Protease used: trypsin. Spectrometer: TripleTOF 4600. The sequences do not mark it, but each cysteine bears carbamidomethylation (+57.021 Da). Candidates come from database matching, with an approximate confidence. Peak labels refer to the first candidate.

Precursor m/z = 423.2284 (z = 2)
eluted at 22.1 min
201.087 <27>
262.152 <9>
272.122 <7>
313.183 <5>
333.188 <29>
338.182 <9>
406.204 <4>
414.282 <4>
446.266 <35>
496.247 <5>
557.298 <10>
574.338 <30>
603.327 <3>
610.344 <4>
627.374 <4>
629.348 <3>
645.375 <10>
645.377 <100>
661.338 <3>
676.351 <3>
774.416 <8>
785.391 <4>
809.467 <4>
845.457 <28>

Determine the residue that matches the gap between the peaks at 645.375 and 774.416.
Measured gap 129.041 versus residue mass 129.043: a match to glutamate (E).

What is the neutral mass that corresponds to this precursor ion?
(m/z − 1.00728) × 2 = 844.442 Da.

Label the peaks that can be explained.
446.27 -> y4, 574.34 -> y5, 333.19 -> y3, 201.09 -> b2, 557.30 -> y5-NH3, 645.38 -> y6, 262.15 -> y2, 774.42 -> y7, 272.12 -> b3, 496.25 -> b5-NH3

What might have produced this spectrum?
1) AEAQLASR	high, 99%

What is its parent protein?
Aspartate aminotransferase (got2.S, A0A1L8GFD3), residues 80 to 87.

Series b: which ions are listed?
b2 and b3.

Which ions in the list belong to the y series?
y2, y3, y4, y5, y6 and y7.